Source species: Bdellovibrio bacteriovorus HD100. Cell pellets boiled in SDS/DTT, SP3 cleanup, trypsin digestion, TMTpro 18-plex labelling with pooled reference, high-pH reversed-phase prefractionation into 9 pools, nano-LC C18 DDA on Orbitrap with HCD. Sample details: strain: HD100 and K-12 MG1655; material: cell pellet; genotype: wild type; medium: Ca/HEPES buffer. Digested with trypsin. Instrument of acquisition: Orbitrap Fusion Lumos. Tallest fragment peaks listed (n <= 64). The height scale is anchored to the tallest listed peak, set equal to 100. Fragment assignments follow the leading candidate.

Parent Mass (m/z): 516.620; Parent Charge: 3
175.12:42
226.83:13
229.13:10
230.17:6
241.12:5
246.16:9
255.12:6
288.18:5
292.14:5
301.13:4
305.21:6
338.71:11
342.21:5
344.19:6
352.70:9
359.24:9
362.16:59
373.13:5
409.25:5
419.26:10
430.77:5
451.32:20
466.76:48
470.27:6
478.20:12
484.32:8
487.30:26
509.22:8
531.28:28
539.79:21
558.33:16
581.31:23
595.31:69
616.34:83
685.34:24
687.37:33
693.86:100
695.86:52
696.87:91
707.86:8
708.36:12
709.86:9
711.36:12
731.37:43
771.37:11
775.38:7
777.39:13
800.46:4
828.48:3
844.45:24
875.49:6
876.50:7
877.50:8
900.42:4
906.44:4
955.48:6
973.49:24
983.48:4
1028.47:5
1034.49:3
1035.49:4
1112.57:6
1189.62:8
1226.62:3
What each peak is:
175.12: y1 +R
246.16: y2 +A
359.24: y3 +I
487.30: y4 +Q
616.34: y5 +E
731.37: y6 +D
844.45: y7 +I
973.49: y8 +E
419.26: b1 +[TMTpro]-N
288.18: b2^2 +R
352.70: b3^2 +E
409.25: b4^2 +I
466.76: b5^2 +D
531.28: b6^2 +E
1189.62: b7 +Q
595.31: b7^2
687.37: b9^2 +IA
229.13: y2-17
342.21: y3-17
470.27: y4-17
955.48: y8-18
1112.57: y9-17
558.33: b2-17
344.19: b3-17^2
800.46: b4-17
373.13: DEQ internal
305.21: whole tag
Possible sequences:
1. [TMTpro]-NREIDEQIAR | 99%
Source protein: Putative lipoprotein (Bd0275, Q6MR26)
Taxon: Bdellovibrio bacteriovorus
Residues the ladder does not order: none